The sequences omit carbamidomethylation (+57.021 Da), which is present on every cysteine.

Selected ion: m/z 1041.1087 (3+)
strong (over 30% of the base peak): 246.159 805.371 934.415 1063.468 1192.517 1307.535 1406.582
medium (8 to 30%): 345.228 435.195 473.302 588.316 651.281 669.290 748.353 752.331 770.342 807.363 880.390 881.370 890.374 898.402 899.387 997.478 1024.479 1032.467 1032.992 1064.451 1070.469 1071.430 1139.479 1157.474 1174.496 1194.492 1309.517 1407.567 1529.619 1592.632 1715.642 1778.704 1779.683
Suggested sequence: PSYSSFTQGDSWGEGEVDEEEGCDQVAR
Reliability: firm
Modifications: only the fixed ones | Chemical formula: C129H185N35O54S | Cleavages seen: 18 of 27 | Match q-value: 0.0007 | Source protein: ADP-ribosylation factor-like protein 6-interacting protein 6 (ARL6IP6, Q8N6S5) | Measured neutral mass: 3120.304 Da
Annotation: 246.159 is y2 | 345.228 is y3 | 588.316 is y5 | 748.353 is y6 | 805.371 is y7 | 934.415 is y8 | 1063.468 is y9 | 1192.517 is y10 | 1307.535 is y11 | 1406.582 is y12 | 1592.632 is y14 | 1778.704 is y16 | 435.195 is b4 | 669.290 is b6 | 770.342 is b7 | 898.402 is b8 | 1070.469 is b10 | 1157.474 is b11 | 1529.619 is b14 | 1174.496 is y10-H2O | 651.281 is b6-H2O | 752.331 is b7-H2O | 880.390 is b8-H2O | 881.370 is b8-NH3 | 1139.479 is b11-H2O

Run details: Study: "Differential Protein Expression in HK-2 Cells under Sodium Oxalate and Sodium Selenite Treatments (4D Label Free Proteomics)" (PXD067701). Origin (species): Homo sapiens. Conditions of this sample: strain: HK-2; material: cells. Proteins were proteolysed with trypsin. Instrument = Q Exactive; fragmentation = HCD.